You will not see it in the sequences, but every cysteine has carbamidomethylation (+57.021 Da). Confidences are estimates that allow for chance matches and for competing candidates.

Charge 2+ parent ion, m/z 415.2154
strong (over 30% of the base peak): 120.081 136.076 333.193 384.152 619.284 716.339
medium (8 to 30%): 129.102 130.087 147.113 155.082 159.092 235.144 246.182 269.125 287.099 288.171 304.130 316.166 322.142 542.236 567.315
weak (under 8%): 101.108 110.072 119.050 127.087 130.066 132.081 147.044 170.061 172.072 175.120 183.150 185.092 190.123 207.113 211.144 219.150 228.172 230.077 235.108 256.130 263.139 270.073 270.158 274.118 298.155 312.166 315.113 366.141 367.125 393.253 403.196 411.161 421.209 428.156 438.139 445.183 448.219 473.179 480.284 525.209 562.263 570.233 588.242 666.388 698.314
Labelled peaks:
  147.113 y1
  333.193 y2
  448.219 y3
  562.263 y4
  619.284 y5
  716.339 y6
  211.144 b2
  129.102 y1-H2O
  130.087 y1-NH3
  316.166 y2-NH3
  183.150 a2
  269.125 int PGN
  287.099 int GND
  384.152 int PGND
  473.179 int GNDW
  570.233 int PGNDW
  101.108 imm(K)
  159.092 imm(W)
Peptide call: LPGNDWK
Reliability: 99%
Formula: C38H56N10O11; Share of listed intensity explained: 48%; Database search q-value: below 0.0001; Order not fixed by the main ion series: none
Probably co-isolated: YVSSFVK (2+, m/z 415.23): y2 246.182, b2 263.139, y3 393.253, y4 480.284, y5 567.315, y6 666.388

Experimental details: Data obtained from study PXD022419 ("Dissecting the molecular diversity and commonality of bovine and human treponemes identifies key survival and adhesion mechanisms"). Sample details: material: cell pellet. The digestion used trypsin. MS/MS acquired on Q Exactive.